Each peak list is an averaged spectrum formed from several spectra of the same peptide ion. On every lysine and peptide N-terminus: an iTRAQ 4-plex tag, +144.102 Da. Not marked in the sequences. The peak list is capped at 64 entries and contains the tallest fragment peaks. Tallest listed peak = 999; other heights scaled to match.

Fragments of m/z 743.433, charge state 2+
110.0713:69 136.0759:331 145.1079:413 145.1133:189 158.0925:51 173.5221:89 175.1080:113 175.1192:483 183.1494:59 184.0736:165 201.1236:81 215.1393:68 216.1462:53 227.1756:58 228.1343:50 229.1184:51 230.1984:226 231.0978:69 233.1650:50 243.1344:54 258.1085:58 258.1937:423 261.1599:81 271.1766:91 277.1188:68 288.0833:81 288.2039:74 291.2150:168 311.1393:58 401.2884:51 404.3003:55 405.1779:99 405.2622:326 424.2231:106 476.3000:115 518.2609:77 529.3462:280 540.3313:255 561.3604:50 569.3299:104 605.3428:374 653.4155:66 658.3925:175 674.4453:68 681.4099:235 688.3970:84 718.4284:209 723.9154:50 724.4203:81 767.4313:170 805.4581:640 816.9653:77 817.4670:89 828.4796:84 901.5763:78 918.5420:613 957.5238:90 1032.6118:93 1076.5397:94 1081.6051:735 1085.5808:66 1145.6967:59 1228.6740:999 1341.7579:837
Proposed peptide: LFYLFEQILR
Estimated confidence: confident
Alternatives: none found
Modified residues: only the fixed ones | Monoisotopic mass: 1484.8513 Da | Cleavages seen: 9 of 9
Annotated peaks:
mz,ion
136.0759,imm(Y)
145.1079,intact tag
158.0925,y1-NH3
175.1192,y1
227.1756,int(IL)
230.1984,a1
233.1650,int(LF-CO)
258.1085,int(EQ)
258.1937,b1
261.1599,int(LF)
271.1766,y2-NH3
277.1188,int(FE)
288.2039,y2
311.1393,int(FY)
401.2884,y3
405.1779,int(FEQ)
405.2622,b2
424.2231,int(FYL)
518.2609,int(LFEQ)
529.3462,y4
540.3313,a3
653.4155,a4
658.3925,y5
681.4099,b4
805.4581,y6
828.4796,b5
918.5420,y7
957.5238,b6
1081.6051,y8
1085.5808,b7
1228.6740,y9

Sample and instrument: The sample is from Plasmodium falciparum. Which fragmentation method? HCD.